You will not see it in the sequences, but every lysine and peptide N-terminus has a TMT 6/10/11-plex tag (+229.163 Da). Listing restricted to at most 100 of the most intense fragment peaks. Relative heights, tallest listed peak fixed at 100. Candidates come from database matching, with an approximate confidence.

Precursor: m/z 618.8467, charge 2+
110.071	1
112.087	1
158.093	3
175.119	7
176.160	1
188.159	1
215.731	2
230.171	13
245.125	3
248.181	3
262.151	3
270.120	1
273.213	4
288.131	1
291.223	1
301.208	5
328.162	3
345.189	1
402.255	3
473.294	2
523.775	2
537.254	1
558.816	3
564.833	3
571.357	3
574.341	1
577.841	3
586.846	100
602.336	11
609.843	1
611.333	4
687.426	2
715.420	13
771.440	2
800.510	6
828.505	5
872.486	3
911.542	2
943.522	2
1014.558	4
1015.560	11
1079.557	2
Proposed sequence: ATAELIM(ox)SR, very high
Mods: oxidation on M7; Elemental formula: C49[13C]4H94N13[15N]O17S; Precursor mass error: +3.4 ppm; Bond coverage: 8 of 8; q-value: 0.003; Source protein: BOS complex subunit TMEM147 (TMEM147, Q9BVK8); Position in protein: 107-115; Organism: Homo sapiens; Neutral mass: 1235.679 Da; Specificity: one end was not made by the enzyme; Order taken from the database: none
Peaks accounted for: 112.087 immonium R-17, 158.093 y1-17, 175.119 y1, 230.171 tag ion, 245.125 y2-17, 262.151 y2, 273.213 a1, 301.208 b1, 345.189 y3-64, 402.255 b2, 473.294 b3, 571.357 y5-64, 574.341 a4, 586.846 precursor-64(2+), 602.336 b4, 609.843 precursor-18(2+), 687.426 a5, 715.420 b5, 771.440 y7-64, 800.510 a6, 828.505 b6, 872.486 y8-64, 911.542 b7-64

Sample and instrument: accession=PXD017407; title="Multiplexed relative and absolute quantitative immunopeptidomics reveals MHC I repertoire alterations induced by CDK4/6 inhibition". The sample material stems from Homo sapiens. The study develops a quantitative immunopeptidomics platform that uses heavy isotope-coded peptide MHC standards and TMT multiplexing to measure MHC class I peptide repertoire changes. Melanoma cell lines were treated with the CDK4/6 inhibitor palbociclib (1 or 10 µM, 72 h) or DMSO, with three biological replicates per condition pooled into TMT 6-plex runs; interferon-gamma stimulation was also profiled. Experimental condition: strain: SK-MEL-28; material: cultured cells; extract: MHC class I immunoprecipitated peptides. Proteolysis: trypsin. Which instrument and fragmentation? Q Exactive HF and HCD.